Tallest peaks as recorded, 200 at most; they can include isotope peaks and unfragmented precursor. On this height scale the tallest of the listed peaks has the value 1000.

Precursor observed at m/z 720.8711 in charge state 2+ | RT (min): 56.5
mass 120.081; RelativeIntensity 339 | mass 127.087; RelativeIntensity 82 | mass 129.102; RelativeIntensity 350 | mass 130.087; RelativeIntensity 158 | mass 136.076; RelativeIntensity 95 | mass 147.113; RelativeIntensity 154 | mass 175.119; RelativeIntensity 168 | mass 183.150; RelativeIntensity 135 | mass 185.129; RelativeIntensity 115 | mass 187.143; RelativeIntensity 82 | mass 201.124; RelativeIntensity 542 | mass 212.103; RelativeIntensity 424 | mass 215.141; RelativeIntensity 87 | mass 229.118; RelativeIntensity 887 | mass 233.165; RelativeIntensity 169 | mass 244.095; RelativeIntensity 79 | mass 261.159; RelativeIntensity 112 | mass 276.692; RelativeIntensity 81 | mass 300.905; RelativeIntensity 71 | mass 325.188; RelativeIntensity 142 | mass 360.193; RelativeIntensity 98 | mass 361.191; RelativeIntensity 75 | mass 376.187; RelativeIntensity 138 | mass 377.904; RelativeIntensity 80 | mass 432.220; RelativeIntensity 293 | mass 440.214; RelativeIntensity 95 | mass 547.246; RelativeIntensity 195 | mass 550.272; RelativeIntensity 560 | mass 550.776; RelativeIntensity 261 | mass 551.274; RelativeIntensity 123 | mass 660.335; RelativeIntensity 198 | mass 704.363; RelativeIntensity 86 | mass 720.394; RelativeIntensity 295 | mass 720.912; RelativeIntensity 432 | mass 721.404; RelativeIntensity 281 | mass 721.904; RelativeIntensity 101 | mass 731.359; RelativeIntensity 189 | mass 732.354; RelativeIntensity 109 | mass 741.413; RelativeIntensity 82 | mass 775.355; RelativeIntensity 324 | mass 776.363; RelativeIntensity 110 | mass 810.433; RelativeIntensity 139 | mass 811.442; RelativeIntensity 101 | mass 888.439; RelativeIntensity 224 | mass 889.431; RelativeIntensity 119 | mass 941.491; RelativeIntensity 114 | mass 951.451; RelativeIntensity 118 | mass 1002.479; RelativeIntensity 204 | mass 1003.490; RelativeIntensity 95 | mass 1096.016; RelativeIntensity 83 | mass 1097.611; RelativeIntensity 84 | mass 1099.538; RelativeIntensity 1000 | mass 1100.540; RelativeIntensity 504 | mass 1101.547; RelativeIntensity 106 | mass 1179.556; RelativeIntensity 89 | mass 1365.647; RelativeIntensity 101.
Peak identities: 175.119 (y1), 432.220 (y4), 547.246 (y5), 660.335 (y6), 775.355 (y7), 888.439 (y8), 1002.479 (y9), 1099.538 (y10), 550.272 (y10 2+), 229.118 (b2), 201.124 (a2), 212.103 (internal PN), 244.095 (internal DAG), 325.188 (internal LPN), 440.214 (internal PNID), 550.776 (y10 2+ 13C), 551.274 (y10 2+ 13C2), 776.363 (y7 13C), 1003.490 (y9 13C), 1100.540 (y10 13C), 1101.547 (y10 13C2)
Top hit: DLLPNIDIDAGER
Assignment confidence: 99%
Modifications: none
Chemical formula: C61H101N17O23
Mass error: +1.4 ppm
Intensity explained: 57%
Protein: C2 domain-containing protein (CAUS1442_LOCUS1146, A0A7R9WM40)

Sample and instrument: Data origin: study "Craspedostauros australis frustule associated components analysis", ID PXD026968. The sample was prepared from Craspedostauros australis. Conditions of this sample: material: frustule (cell wall) extract. Digestion enzyme: trypsin. The peptides were measured on Q Exactive HF.